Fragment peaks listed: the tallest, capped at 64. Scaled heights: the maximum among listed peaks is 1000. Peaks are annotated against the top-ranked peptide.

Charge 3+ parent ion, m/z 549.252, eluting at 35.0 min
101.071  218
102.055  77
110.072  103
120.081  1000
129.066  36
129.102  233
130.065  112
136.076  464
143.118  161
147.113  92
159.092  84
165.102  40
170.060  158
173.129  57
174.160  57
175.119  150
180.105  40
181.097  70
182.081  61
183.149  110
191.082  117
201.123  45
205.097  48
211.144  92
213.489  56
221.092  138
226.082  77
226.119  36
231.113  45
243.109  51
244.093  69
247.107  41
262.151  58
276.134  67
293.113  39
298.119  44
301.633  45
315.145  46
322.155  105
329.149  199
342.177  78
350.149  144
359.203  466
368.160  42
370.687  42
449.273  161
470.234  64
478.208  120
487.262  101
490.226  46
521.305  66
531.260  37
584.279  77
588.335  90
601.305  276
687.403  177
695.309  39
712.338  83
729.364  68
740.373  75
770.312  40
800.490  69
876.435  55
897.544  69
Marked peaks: y1 (175.12), y2 (262.15), y3 (359.20), y3++ (180.11), y4 (487.26), y5 (601.31), y6 (729.36), y7 (876.44), b2 (350.15), b3 (478.21), b5 (770.31), y3-NH3 (342.18), y4-NH3 (470.23), y5-NH3 (584.28), y6-NH3 (712.34), a2 (322.16), int QP (226.12), int QN (243.11), int FQ (276.13), int YE (293.11), int WQ (315.15), immonium Q (101.07), immonium E (102.06), immonium F (120.08), immonium Y (136.08), immonium W (159.09)
Likeliest peptide: YWQYEFQNQPSR
Probability correct: 0.99
PTMs: none
Elemental formula: C76H100N20O22
Monoisotopic mass: 1644.7321 Da
Matched intensity: 55%
Cleavages seen: 9 of 11
Precursor neutral mass: 1644.734 Da
Further peaks fit a co-eluting peptide: ISPLVAELQK (2+), giving y1 (147.11), b2 (201.12), y5 (588.34), y6 (687.40), y7 (800.49), y8 (897.54)

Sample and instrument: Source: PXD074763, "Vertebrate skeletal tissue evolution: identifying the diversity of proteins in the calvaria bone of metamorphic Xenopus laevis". The sample is from Xenopus laevis. Sample conditions: material: calvaria bone (frontoparietal); time: stage NF60 (metamorphic tadpole). Proteolytic enzyme: trypsin. Instrument: Q Exactive HF-X (fragmentation by HCD).